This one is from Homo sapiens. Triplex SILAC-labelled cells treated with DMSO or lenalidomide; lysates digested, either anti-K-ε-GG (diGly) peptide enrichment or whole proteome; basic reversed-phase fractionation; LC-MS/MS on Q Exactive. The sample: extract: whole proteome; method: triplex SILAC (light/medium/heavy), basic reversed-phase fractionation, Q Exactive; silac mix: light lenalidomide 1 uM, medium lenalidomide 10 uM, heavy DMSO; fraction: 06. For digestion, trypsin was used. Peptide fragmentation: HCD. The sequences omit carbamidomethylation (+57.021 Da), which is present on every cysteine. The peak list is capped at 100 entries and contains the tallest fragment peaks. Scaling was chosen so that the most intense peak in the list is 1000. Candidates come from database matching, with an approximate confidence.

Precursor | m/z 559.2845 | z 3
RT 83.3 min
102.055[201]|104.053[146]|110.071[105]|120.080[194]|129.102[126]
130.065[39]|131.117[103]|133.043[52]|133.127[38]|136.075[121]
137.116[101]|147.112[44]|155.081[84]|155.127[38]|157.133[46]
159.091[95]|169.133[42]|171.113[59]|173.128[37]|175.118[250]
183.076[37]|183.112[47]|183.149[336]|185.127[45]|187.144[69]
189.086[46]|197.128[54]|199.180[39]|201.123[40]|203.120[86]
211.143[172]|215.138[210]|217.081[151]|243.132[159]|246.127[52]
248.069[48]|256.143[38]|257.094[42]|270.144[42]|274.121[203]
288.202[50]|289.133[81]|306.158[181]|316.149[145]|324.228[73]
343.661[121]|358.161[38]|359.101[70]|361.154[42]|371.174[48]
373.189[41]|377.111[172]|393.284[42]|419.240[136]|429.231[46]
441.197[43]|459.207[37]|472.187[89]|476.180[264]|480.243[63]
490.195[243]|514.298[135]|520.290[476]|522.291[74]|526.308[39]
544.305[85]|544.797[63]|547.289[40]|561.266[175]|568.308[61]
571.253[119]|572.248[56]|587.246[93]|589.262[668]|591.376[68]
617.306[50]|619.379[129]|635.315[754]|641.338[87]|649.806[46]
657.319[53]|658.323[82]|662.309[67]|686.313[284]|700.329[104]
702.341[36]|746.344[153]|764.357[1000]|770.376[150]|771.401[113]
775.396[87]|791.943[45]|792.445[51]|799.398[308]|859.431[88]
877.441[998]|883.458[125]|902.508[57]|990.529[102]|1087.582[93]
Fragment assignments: y1+ (175.118) | y2+ (306.158) | y3+ (419.240) | y4+ (520.290) | y5+ (635.315) | y6+ (764.357) | y7+ (877.441) | y8+ (990.529) | y9+ (1087.582) | b2+ (274.121) | b3+ (361.154) | b4+ (490.195) | b5+ (589.262) | b6+ (686.313) | b7+ (799.398) | y2-NH3+ (289.133) | y5-H2O+ (617.306) | y6-H2O+ (746.344) | y7-H2O+ (859.431) | b4-H2O+ (472.187) | b5-H2O+ (571.253) | a2+ (246.127) | a5+ (561.266) | a6+ (658.323) | a7+ (771.401) | int VP-CO (169.133) | int PI-CO (183.149) | int TL-CO (187.144) | int SE-CO (189.086) | int VP (197.128) | int PI (211.143) | int TL (215.138) | int SE (217.081) | int LE (243.132) | int CS (248.069) | int SEV (316.149) | int PIL (324.228) | int LED (358.161) | int CSE-H2O (359.101) | int CSE (377.111) | int LEDT (459.207) | int CSEV (476.180) | imm(E) (102.055) | imm(M) (104.053) | imm(C(cam)) (133.043)
Match: LCSEVPILEDTLMR
Estimated probability: 0.99
PTMs: only the fixed ones
Elemental formula: C71H122N18O24S2
Theoretical neutral mass: 1674.8321 Da
Precursor error: -0.2 ppm
Intensity explained: 71%
Cleavages seen: 12 of 13
Precursor neutral mass: 1674.832 Da
Residues the ladder does not order: L1-C2